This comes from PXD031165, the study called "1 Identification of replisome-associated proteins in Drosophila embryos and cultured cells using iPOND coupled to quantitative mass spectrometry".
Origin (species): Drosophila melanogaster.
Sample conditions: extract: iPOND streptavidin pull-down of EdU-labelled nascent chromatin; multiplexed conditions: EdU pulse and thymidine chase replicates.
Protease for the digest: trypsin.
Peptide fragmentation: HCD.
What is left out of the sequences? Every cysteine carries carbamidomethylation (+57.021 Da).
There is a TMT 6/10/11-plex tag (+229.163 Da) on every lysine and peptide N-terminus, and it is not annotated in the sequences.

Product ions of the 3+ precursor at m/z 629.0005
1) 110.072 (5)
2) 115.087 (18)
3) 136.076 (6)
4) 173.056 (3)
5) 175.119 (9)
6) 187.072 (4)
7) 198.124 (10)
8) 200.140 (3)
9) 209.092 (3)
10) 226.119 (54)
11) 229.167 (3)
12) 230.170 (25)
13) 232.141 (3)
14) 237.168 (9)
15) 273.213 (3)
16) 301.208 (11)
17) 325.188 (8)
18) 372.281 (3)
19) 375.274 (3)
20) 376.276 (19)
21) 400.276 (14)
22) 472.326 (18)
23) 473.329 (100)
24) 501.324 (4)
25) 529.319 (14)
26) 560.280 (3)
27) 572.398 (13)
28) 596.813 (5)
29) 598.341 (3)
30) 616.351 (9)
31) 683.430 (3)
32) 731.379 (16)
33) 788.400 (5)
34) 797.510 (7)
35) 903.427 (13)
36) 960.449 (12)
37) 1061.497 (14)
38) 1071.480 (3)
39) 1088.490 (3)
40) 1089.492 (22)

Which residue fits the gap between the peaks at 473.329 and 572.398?
The match is valine (V): gap 99.069, residue mass 99.068.

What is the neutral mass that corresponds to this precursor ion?
1883.980 Da, from (m/z − 1.00728) × 3.

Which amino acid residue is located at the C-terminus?
The residue is lysine (K).

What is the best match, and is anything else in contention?
AVESNGDGEPQVPK (90%)

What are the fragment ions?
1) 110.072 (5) ?
2) 115.087 (18) ?
3) 136.076 (6) ?
4) 173.056 (3) GD internal
5) 175.119 (9) ?
6) 187.072 (4) GE internal
7) 198.124 (10) PQ-CO internal
8) 200.140 (3) ?
9) 209.092 (3) ?
10) 226.119 (54) PQ internal
11) 229.167 (3) ?
12) 230.170 (25) cleaved tag
13) 232.141 (3) ?
14) 237.168 (9) y2²⁺
15) 273.213 (3) a1
16) 301.208 (11) b1
17) 325.188 (8) PQV internal
18) 372.281 (3) a2
19) 375.274 (3) ?
20) 376.276 (19) y1
21) 400.276 (14) b2
22) 472.326 (18) ?
23) 473.329 (100) y2
24) 501.324 (4) a3
25) 529.319 (14) b3
26) 560.280 (3) ?
27) 572.398 (13) y3
28) 596.813 (5) ?
29) 598.341 (3) b4-H2O
30) 616.351 (9) b4
31) 683.430 (3) y4-NH3
32) 731.379 (16) ?
33) 788.400 (5) ?
34) 797.510 (7) y5
35) 903.427 (13) ?
36) 960.449 (12) ?
37) 1061.497 (14) ?
38) 1071.480 (3) b9-NH3
39) 1088.490 (3) ?
40) 1089.492 (22) ?

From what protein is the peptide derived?
Chromosomal protein D1 (D1, P22058), residues 183 to 196.

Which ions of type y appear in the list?
y1, y2, y3 and y5.

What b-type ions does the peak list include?
b1, b2, b3 and b4.